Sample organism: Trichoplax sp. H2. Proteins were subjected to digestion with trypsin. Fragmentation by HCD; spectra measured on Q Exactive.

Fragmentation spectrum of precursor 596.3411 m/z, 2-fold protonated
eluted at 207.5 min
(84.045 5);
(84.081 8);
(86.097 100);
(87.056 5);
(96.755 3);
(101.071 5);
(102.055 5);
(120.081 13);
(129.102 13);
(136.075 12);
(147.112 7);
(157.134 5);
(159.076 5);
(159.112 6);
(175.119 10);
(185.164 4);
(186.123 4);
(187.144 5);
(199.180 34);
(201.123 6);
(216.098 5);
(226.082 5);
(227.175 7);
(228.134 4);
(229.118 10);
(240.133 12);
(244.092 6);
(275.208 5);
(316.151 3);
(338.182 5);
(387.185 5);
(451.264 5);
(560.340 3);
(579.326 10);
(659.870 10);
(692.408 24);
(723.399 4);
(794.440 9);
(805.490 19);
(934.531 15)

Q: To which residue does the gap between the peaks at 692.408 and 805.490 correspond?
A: Spacing 113.082 -> leucine or isoleucine (L/I), residue mass 113.084.

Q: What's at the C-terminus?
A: Arginine, symbol R.

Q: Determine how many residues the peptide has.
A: 10 residues long.

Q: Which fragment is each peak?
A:
ion	m/z
imm L/I	86.097
int IL-28	199.180
y5	692.408
y6	805.490
y7	934.531
b3-18	240.133
imm Y	136.075
y4	579.326
y1	175.119
int VE	229.118
int IL	227.175
int VE-28	201.123
b2	159.076
b4	387.185
imm Q	101.071
y2	338.182
y3	451.264
imm E	102.055
imm E-18	84.045
b7-18	723.399
int SVE	316.151

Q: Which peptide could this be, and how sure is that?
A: ASVEILQIYR
Confidence in the match: confident, 99%

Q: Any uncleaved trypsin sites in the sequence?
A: Zero missed sites.